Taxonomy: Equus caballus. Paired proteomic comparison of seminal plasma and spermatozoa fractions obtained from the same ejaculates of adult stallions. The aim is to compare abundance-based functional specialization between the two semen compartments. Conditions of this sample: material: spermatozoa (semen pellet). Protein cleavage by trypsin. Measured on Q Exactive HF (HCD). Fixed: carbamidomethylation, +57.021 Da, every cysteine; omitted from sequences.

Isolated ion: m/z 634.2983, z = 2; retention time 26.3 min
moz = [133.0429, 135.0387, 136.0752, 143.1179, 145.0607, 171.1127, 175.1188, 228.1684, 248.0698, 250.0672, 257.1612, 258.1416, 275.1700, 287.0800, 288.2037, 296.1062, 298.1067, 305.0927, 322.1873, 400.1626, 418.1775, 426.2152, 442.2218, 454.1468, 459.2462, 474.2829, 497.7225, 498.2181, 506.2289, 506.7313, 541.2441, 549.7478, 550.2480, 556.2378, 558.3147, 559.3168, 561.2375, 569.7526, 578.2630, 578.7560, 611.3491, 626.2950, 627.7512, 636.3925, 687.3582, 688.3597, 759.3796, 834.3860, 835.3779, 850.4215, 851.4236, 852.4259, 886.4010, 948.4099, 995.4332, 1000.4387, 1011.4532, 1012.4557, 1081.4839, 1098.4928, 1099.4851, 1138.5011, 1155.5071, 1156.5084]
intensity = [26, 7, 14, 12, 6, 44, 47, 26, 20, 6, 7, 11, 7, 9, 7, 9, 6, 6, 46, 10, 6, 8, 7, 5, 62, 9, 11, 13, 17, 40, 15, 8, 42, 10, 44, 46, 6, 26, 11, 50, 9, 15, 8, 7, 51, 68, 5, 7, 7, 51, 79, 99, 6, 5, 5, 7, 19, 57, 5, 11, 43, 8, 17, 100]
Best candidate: LGSCYEVHFR
P(correct): 0.99
Close rivals: none
Modifications: only the fixed ones
Chemical formula: C56H82N16O16S
Calculated monoisotopic mass: 1266.5815 Da
Matched intensity: 31%
Bond coverage: 8 of 9
Protein's organism: Equus caballus
Observed mass: 1266.582 Da
Stretches of unproven order: L1-G2
Annotation:
459.2462 y3
850.4215 y6
687.3582 y5
175.1188 y1
322.1873 y2
558.3147 y4
171.1127 b2
133.0429 immonium C(cam)
136.0752 immonium Y
143.1179 a2
258.1416 b3
400.1626 b4-18
287.0800 internal GSC-18
442.2218 y3-17
305.0927 internal GSC
418.1775 b4